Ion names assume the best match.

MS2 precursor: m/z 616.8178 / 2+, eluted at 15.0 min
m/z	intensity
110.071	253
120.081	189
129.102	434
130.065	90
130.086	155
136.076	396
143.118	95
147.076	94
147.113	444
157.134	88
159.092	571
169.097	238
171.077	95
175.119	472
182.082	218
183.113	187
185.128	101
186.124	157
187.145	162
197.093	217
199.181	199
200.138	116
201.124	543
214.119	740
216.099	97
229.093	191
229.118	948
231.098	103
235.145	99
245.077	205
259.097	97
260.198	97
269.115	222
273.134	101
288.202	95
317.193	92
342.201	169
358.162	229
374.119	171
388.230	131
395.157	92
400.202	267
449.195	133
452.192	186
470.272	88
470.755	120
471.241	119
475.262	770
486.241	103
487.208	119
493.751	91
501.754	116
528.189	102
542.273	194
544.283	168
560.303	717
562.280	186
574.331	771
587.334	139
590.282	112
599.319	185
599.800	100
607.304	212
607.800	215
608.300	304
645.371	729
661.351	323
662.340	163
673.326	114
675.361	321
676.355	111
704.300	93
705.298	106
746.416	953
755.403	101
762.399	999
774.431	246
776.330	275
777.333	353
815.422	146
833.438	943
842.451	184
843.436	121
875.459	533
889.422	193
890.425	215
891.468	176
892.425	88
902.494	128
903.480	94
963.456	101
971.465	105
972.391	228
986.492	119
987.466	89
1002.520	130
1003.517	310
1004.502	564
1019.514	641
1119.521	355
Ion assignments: y1-H2O (129.102); y1-NH3 (130.086); y1 (147.113); imm W (159.092); a2 (186.124); b2-NH3 (197.093); b2 (214.119); b3 (400.202); b4 (471.241); y5 (560.303); prec-NH3(2+) (608.300); y6 (661.351); b6 (673.326); y7 (762.399); y8-H2O (815.422); y8 (833.438); y9 (1019.514)
Leading candidate: VNWATTPTSQK, 0.99
Modifications: none; Chemical formula: C54H85N15O18; Intensity explained: 29%; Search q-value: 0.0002
Probable co-eluting peptide: NNTQVLINC[Carbamidomethyl]R, charge 2, m/z 616.31; its peaks: y1 (175.119); b2 (229.093); y3 (449.195); y4 (562.280); y5 (675.361); y6 (774.431)

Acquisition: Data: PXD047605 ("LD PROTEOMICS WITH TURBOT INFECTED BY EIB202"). Sample source (organism): Scophthalmus maximus. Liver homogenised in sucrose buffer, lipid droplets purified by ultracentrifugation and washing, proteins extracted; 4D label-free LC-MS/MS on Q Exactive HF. Conditions of this sample: material: liver lipid droplets; time: 48 hours post-injection; treatment: PBS injection (control). Protease for the digest: trypsin. Instrument: Q Exactive HF (fragmentation by HCD).